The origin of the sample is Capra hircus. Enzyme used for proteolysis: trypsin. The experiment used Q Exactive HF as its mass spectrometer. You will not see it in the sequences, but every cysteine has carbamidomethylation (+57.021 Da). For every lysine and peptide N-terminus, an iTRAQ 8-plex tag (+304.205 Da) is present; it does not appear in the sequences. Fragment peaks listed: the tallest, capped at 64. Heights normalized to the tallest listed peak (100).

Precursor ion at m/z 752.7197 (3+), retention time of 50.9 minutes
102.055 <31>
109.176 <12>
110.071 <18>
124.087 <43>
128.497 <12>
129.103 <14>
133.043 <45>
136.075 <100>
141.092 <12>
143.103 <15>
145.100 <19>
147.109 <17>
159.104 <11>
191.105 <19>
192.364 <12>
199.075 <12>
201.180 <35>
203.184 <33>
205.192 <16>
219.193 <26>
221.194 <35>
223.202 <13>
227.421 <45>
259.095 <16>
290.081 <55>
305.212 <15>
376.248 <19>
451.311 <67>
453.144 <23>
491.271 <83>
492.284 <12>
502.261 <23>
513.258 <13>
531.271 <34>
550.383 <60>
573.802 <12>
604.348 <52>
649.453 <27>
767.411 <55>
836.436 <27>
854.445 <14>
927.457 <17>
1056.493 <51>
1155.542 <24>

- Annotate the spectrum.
  102.055 [E immonium], 133.043 [C(cam) immonium], 136.075 [Y immonium], 305.212 [intact tag], 376.248 [b(1)], 451.311 [y(1)], 453.144 [internal YCE], 491.271 [b(2)], 550.383 [y(2)], 604.348 [b(3)], 649.453 [y(3)], 767.411 [b(4)], 927.457 [b(5)], 1056.493 [b(6)], 1155.542 [b(7)]

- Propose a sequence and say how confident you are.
  - ADIYCEVCEYVVK (near certain)